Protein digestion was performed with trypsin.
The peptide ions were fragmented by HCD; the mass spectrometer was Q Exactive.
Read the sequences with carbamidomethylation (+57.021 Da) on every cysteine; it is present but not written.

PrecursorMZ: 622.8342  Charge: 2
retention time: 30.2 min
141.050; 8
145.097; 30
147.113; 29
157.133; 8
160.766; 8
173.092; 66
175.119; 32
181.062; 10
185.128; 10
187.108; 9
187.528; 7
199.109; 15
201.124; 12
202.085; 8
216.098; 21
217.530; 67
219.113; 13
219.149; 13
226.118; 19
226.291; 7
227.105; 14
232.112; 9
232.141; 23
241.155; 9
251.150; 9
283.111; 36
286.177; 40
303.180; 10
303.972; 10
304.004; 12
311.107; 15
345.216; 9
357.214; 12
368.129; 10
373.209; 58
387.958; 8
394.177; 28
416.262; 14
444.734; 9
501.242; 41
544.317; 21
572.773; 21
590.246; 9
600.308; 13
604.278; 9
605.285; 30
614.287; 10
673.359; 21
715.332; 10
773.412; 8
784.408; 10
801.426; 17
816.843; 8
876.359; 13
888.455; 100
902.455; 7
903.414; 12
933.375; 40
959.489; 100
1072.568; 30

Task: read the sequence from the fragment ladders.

Neutral mass 1243.654 Da (precursor m/z 622.8342, 2+).

In the y series, reading runs from the C-terminus and begins at water plus a proton (19.018):
y1 175.119: +156.101 = R
y2 303.180: +128.061 = Q
y3 416.262: +113.082 = L/I
y4 544.317: +128.055 = Q
y5 673.359: +129.042 = E
y6 801.426: +128.067 = Q
y7 888.455: +87.029 = S
y8 959.489: +71.034 = A
y9 1072.568: +113.079 = L/I
Step from the last y ion to MH+: 172.09 = perhaps A + T (order unknown)

Starting from a proton (1.007), the b series reads from the N-terminus:
b2 173.092: +172.085 = perhaps A + T (order unknown)
b3 286.177: +113.085 = L/I
b4 357.214: +71.037 = A

Reading, N- to C-terminus: [172.085]LASQEQLQR (unresolved stretches are given as masses). Mass does not tell L from I, so L stands for either.

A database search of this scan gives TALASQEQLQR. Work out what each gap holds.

172.085 = TA (calculated 172.085)
Whole peptide: calculated 1243.652 Da, measured 1243.654.

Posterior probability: 99%
Annotated peaks: y7 (888.455), y8 (959.489), b2 (173.092), b3 (286.177), y1 (175.119), y9 (1072.568), a2 (145.097), y5 (673.359), int(SQ) (216.098), y4 (544.317), y6 (801.426), y3 (416.262), b4 (357.214), y6-NH3 (784.408), int(AL) (185.128), y2 (303.180), y7++ (444.734), int(AL-CO) (157.133)